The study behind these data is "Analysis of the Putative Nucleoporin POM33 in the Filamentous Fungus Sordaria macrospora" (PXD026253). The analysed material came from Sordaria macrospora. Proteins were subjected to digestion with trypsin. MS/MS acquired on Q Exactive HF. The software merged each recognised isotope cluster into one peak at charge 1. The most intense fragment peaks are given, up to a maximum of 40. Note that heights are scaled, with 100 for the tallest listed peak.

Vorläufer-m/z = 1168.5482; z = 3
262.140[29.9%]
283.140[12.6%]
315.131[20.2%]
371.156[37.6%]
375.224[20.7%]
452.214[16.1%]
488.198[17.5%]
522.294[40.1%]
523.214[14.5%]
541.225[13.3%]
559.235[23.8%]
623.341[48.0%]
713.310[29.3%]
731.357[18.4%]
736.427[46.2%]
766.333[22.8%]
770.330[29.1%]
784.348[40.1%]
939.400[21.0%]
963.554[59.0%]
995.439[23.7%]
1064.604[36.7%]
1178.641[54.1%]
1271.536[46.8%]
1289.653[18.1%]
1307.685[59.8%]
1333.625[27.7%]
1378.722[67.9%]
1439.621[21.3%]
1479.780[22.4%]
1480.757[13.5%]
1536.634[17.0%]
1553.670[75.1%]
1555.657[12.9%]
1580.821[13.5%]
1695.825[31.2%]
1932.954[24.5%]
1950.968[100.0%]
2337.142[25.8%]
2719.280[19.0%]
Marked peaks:
1950.968	y19
1553.670	b16
1378.722	y13
1307.685	y12
963.554	y9
1178.641	y11
623.341	y5
1271.536	b13
736.427	y6
522.294	y4
784.348	b8
371.156	int(PSAD)
1064.604	y10
1695.825	y16
262.140	y2
1932.954	y19-H2O
559.235	b6
766.333	b8-H2O
1479.780	y14
1439.621	b15
375.224	y3
315.131	b4-H2O
488.198	int(PSSTD)
1536.634	b16-NH3
452.214	int(PEPQ)
1580.821	y15
541.225	b6-H2O
283.140	int(PAN)
Best hit: GSSTPEPQPSSTDPANPSADTTAENTGGILTFLDK
Match confidence: secure, 99%
Next best: -
Modified residues: none
Molecular formula: C147H231N39O60
Monoisotopic mass: 3502.6223 Da
Precursor error: +0.1 ppm
Intensity explained: 80%
Backbone bonds with an ion: 18 of 34
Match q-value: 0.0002
Precursor neutral mass: 3502.623 Da
Order not shown by the fragments: G1-E6, P7-Q8, P9-D13, P14-A15, P17-A19, G27-I29, D34-K35